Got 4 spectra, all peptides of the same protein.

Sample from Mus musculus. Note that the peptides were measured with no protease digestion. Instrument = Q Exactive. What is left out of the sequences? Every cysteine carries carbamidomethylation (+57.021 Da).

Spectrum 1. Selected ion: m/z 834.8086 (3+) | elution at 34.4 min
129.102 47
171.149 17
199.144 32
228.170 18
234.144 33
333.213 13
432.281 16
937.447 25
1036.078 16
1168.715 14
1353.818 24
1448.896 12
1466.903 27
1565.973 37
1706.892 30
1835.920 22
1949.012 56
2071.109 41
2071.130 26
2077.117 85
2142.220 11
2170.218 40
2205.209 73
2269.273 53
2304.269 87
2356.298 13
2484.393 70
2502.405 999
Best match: VVVKKIETRDGKLVSESSDVVSK
Probability correct: 99%
Labelled peaks: y1-H2O (129.102), a2 (171.149), b2 (199.144), y2 (234.144), y3 (333.213), y4 (432.281), y9 (937.447), b19++ (1036.078), b10 (1168.715), b12 (1353.818), b13-H2O (1448.896), b13 (1466.903), b14 (1565.973), y16 (1706.892), y17 (1835.920), y18 (1949.012), b19 (2071.130), y19 (2077.117), a20 (2142.220), b20 (2170.218), y20 (2205.209), b21 (2269.273), y21 (2304.269), b22 (2356.298), precursor (2502.405)

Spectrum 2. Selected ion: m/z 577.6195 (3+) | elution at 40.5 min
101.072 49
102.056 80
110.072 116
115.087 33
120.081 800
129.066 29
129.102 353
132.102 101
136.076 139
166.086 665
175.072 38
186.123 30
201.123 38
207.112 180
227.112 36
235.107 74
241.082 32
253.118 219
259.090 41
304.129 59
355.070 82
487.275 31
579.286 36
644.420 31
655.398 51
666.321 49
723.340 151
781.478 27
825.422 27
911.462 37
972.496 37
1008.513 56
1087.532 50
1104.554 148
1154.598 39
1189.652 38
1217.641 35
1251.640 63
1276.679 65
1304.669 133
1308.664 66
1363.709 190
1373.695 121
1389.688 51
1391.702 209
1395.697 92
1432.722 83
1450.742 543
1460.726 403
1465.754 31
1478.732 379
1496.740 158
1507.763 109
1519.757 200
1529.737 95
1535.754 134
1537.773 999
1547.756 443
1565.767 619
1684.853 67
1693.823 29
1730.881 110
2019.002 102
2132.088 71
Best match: SRSFTSGPGARISSSSF
Probability correct: 99%
Labelled peaks: internal GA-CO (101.072), immonium F (120.081), internal GA (129.066), y1 (166.086), internal SS (175.072), internal IS (201.123), b2-NH3 (227.112), y2-H2O (235.107), y2 (253.118), b5 (579.286), b6 (666.321), b7 (723.340), y9 (911.462), y10 (1008.513), b11-NH3 (1087.532), b11 (1104.554), b12 (1217.641), a13 (1276.679), b13 (1304.669), a14 (1363.709), b14-H2O (1373.695), b14 (1391.702), a15 (1450.742), b15-H2O (1460.726), b15 (1478.732), a16 (1537.773), b16-H2O (1547.756), b16 (1565.767)

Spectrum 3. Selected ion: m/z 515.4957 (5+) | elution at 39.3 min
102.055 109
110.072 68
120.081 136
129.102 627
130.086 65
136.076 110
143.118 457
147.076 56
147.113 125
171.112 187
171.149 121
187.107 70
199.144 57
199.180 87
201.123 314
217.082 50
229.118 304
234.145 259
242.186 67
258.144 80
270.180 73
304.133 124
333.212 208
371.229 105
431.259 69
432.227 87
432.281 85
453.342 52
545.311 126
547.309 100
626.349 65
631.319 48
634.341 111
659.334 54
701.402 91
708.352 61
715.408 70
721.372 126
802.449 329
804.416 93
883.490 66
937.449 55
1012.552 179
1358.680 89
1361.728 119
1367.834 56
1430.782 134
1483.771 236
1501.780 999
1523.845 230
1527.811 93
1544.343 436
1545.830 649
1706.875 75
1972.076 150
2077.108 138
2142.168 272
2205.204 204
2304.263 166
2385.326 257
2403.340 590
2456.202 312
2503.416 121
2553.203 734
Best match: AVVVKKIETRDGKLVSESSDVVSK
Probability correct: 99%
Labelled peaks: immonium E (102.055), y1-H2O (129.102), y1-NH3 (130.086), a2 (143.118), y1 (147.113), b2 (171.112), y2 (234.145), a3 (242.186), b3 (270.180), y3 (333.212), internal KIE (371.229), y4 (432.281), y5 (547.309), y6 (634.341), y7 (721.372), y9 (937.449), y16 (1706.875), y19 (2077.108), b20 (2142.168), y20 (2205.204), y21 (2304.263), y22-H2O (2385.326), y22 (2403.340)

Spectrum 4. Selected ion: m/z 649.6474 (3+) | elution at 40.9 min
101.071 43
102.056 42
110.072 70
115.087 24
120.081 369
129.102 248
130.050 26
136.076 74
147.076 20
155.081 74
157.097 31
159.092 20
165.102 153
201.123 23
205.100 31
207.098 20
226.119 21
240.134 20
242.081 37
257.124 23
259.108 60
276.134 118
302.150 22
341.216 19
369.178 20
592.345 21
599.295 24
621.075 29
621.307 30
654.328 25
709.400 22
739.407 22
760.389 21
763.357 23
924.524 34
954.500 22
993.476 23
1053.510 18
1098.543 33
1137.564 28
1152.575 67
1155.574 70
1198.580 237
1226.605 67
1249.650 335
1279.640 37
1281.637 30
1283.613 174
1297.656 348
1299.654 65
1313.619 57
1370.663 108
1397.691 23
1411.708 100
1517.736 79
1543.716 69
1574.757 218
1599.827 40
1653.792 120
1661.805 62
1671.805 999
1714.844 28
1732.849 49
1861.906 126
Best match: FQPGFGSAGGSNTFSRTTK
Probability correct: 99%
Labelled peaks: immonium Q (101.071), immonium F (120.081), y1-H2O (129.102), internal PG (155.081), internal QP (226.119), b2-NH3 (259.108), b2 (276.134), internal PGF (302.150), y5 (592.345), y6 (739.407), y8 (954.500), y10 (1098.543), y11-H2O (1137.564), y11 (1155.574), y12 (1226.605), y14 (1370.663), y15 (1517.736), y16 (1574.757), y17-H2O (1653.792), y17 (1671.805)

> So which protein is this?
Keratin, type II cytoskeletal 8 (Krt8, P11679).

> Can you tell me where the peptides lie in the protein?
SRSFTSGPGARISSSSF (22-38), FQPGFGSAGGSNTFSRTTK (448-466), AVVVKKIETRDGKLVSESSDVVSK (467-490), VVVKKIETRDGKLVSESSDVVSK (468-490).

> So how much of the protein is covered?
Coverage 12% (60/490 residues).